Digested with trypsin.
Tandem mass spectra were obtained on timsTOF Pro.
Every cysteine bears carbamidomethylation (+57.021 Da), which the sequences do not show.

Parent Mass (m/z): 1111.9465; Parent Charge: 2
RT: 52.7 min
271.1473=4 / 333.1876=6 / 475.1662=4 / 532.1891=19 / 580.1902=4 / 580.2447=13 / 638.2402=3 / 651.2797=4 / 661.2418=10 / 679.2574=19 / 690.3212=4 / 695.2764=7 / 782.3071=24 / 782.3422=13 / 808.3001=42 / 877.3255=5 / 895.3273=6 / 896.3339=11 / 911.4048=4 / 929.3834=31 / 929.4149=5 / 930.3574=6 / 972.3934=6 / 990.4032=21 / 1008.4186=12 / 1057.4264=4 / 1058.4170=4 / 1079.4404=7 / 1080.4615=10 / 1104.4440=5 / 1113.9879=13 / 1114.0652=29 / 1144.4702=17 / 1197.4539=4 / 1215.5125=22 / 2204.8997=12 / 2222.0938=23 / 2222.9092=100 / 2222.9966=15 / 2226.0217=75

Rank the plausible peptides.
* SGEEEFESLASQFSDCSSAR, probability 0.99

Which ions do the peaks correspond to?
{"333.1876": "y3", "580.2447": "y5", "695.2764": "y6", "782.3071": "y7", "929.3834": "y8", "1057.4264": "y9", "1144.4702": "y10", "1215.5125": "y11", "532.1891": "b5", "679.2574": "b6", "808.3001": "b7", "895.3273": "b8", "1008.4186": "b9", "1079.4404": "b10", "661.2418": "b6-H2O", "877.3255": "b8-H2O", "990.4032": "b9-H2O", "2222.9092": "parent"}

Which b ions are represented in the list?
b5, b6, b7, b8, b9 and b10.

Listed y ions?
y3, y5, y6, y7, y8, y9, y10 and y11.